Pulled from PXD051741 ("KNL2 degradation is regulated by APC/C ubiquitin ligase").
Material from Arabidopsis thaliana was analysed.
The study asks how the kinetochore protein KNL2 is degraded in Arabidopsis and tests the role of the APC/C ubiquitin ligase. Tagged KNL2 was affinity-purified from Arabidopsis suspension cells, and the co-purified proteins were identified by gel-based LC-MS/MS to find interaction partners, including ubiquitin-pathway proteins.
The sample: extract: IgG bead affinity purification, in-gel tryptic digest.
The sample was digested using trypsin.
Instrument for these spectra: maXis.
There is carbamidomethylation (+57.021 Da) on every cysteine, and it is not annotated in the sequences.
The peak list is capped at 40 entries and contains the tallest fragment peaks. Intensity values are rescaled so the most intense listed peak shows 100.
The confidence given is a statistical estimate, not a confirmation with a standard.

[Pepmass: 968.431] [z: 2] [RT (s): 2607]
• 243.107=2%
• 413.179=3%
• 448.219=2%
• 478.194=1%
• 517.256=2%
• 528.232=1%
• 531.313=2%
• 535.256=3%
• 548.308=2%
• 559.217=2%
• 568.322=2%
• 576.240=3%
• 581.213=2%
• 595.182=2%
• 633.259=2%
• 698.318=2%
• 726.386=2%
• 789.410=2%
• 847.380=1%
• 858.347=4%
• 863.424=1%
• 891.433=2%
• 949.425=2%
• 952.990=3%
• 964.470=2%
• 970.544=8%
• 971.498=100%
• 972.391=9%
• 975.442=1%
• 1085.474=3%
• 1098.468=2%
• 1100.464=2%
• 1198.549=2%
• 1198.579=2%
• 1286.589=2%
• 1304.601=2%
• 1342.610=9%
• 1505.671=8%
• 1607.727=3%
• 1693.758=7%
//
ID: NQSTYGSLLNCYCVEK - 0.99
Monoisotopic mass: 1934.8502 Da; Share of listed intensity explained: 28%; Residues the ladder does not order: N1-Q2, S3-T4, G6-S7, C13-K16
Fragment assignments: y4 (535.256), y5 (698.318), y6 (858.347), y7 (972.391), y8 (1085.474), y9 (1198.549), y11 (1342.610), y12 (1505.671), y14 (1693.758), y14^2+ (847.380), b2 (243.107), b9 (964.470), b4-H2O (413.179), b5-H2O (576.240), b6-H2O (633.259)